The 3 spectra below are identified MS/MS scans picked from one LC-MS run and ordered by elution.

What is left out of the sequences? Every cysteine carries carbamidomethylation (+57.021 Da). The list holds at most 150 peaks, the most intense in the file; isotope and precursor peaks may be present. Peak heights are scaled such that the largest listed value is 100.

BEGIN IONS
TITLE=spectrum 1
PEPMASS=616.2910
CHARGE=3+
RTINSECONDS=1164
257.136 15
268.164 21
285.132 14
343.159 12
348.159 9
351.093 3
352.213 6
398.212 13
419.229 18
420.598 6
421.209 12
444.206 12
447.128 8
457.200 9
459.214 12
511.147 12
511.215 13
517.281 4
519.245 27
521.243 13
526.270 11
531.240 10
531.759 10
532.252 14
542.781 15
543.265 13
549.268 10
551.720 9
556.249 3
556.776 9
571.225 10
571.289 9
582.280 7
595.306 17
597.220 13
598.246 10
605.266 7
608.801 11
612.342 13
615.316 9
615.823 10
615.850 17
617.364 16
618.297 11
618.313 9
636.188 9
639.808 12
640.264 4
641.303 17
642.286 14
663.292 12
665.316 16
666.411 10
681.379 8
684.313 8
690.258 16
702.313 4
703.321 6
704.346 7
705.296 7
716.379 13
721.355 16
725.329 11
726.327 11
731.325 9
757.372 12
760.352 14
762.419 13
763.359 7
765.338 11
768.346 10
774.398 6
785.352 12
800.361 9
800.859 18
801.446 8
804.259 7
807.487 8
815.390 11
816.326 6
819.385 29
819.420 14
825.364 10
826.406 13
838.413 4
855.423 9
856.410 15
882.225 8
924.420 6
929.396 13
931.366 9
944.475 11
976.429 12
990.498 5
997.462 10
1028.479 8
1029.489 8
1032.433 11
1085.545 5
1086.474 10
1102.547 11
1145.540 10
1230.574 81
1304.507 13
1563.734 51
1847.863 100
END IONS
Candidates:
1) HFLGDGGTDKGVDQGDTK	90%
Monoisotopic mass: 1845.8493 Da
Order not fixed by the main ion series: H1-F2, G4-G7, D9-K10, D13-D16, T17-K18
Peak assignments: 663.292 y6, 819.385 y8, 531.759 y10++, 582.280 y11++, 725.329 y15++, 285.132 b2, 398.212 b3, 684.313 b7, 785.352 b8, 1028.479 b10, 543.265 b11++, 800.361 b16++, 531.240 y5-NH3, 1145.540 y11-H2O, 641.303 b13-H2O++, 257.136 a2, 1029.489 b10 isotope

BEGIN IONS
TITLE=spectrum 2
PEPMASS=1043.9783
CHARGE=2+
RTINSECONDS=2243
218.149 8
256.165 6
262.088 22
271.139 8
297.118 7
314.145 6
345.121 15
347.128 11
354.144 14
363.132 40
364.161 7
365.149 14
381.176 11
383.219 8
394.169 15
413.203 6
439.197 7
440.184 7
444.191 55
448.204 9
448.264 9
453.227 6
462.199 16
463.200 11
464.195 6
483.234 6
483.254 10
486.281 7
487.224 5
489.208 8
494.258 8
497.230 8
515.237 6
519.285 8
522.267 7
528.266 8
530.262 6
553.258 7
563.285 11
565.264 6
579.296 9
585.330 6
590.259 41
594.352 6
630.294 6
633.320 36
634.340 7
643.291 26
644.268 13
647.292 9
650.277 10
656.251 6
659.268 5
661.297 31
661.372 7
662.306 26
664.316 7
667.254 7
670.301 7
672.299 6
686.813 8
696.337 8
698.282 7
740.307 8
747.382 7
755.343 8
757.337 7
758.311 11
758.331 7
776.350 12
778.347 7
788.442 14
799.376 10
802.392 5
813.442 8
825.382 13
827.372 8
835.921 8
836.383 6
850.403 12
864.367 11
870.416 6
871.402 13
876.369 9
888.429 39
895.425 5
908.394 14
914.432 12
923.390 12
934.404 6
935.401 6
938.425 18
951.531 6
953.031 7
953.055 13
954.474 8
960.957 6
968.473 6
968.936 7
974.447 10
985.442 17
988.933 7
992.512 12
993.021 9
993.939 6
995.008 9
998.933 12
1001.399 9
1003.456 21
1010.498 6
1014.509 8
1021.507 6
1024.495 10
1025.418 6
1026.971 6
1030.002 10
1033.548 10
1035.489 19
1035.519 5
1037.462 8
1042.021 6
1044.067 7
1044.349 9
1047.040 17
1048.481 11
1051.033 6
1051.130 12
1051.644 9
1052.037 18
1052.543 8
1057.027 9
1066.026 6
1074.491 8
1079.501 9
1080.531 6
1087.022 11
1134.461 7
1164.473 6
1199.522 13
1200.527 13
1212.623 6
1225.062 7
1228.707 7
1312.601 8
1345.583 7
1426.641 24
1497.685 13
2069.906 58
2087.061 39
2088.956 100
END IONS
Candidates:
1) TCTVQANLDFSSEADMVAK	99%
Monoisotopic mass: 2085.9347 Da
Order not fixed by the main ion series: T1-C2, F10-S11, S12-A14, M16-V17, A18-K19
Peak assignments: 218.149 y2, 448.264 y4, 563.285 y5, 850.403 y8, 1199.522 y11, 1312.601 y12, 1426.641 y13, 1497.685 y14, 262.088 b2, 363.132 b3, 462.199 b4, 590.259 b5, 661.297 b6, 888.429 b8, 1003.456 b9, 345.121 b3-H2O, 444.191 b4-H2O, 643.291 b6-H2O, 644.268 b6-NH3, 757.337 b7-H2O, 758.311 b7-NH3, 870.416 b8-H2O, 871.402 b8-NH3, 985.442 b9-H2O, 314.145 int(QAN), 489.208 int(CTVQ), 662.306 b6 isotope, 1200.527 y11 isotope

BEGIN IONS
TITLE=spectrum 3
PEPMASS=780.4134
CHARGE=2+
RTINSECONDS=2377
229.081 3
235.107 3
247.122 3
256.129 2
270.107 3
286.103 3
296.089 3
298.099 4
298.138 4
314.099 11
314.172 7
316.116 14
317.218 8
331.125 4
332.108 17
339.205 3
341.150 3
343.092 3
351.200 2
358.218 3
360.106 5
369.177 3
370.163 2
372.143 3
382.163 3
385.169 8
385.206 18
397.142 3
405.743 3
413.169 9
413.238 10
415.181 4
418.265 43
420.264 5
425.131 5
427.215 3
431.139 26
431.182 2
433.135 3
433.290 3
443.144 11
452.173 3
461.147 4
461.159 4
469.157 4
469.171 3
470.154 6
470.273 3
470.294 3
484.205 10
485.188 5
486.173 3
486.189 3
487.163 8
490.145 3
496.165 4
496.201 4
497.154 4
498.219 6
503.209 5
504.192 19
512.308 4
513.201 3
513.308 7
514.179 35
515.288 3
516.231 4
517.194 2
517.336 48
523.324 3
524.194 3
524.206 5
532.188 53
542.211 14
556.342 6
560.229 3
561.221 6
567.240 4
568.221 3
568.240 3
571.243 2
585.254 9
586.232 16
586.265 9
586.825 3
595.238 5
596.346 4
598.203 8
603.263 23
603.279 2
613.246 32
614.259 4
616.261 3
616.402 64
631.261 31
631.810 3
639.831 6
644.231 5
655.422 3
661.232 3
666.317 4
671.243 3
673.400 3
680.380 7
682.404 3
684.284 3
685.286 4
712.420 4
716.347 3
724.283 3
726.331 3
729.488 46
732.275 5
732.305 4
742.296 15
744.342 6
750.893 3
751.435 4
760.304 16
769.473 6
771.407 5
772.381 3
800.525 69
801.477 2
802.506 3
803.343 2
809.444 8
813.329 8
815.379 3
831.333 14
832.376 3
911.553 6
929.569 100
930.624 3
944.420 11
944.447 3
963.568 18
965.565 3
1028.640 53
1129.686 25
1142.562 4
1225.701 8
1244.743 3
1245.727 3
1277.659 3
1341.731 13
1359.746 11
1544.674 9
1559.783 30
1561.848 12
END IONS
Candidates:
1) AEDDTVEAIVVTGIK	99%
Monoisotopic mass: 1558.8090 Da
Order not fixed by the main ion series: A1-E2, G13-K15
Peak assignments: 317.218 y3, 418.265 y4, 517.336 y5, 616.402 y6, 729.488 y7, 800.525 y8, 929.569 y9, 1028.640 y10, 1129.686 y11, 1359.746 y13, 680.380 y13++, 316.116 b3, 431.139 b4, 532.188 b5, 631.261 b6, 760.304 b7, 831.333 b8, 944.420 b9, 1142.562 b11, 911.553 y9-H2O, 556.342 y11-H2O++, 1341.731 y13-H2O, 298.099 b3-H2O, 514.179 b5-H2O, 613.246 b6-H2O, 742.296 b7-H2O, 813.329 b8-H2O, 504.192 a5, 603.263 a6, 732.305 a7, 803.343 a8, 771.407 parent-H2O++, 314.099 int(DDT-H2O), 314.172 int(EAI), 332.108 int(DDT), 360.106 int(EDD), 413.238 int(VEAI)

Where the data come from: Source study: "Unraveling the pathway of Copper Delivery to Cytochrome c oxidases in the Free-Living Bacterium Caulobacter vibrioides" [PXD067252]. The biological material was derived from Caulobacter vibrioides NA1000. The digest was prepared with trypsin. Measured on timsTOF Pro.